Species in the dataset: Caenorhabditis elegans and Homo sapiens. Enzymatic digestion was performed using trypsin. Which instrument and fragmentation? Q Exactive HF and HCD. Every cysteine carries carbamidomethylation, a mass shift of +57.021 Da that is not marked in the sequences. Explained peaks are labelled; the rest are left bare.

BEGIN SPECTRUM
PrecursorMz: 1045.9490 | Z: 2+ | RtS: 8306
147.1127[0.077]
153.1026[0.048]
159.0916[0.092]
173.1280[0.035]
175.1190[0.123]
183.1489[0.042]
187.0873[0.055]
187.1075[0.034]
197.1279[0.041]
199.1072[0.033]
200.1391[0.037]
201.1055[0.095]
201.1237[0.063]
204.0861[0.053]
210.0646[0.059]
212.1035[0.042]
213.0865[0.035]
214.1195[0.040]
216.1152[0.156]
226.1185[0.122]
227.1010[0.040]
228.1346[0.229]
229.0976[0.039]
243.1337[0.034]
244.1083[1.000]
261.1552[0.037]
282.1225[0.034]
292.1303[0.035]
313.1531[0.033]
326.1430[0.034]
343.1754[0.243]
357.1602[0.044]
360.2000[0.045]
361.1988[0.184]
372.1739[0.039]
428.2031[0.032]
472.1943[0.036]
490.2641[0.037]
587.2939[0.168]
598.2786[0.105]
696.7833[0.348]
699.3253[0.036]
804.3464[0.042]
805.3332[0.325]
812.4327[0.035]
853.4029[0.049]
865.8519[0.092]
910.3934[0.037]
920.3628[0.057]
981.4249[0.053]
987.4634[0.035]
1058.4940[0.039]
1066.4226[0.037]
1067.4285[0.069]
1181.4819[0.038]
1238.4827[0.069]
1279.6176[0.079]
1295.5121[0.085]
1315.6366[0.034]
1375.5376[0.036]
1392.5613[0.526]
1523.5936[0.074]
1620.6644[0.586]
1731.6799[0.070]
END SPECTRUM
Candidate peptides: unassigned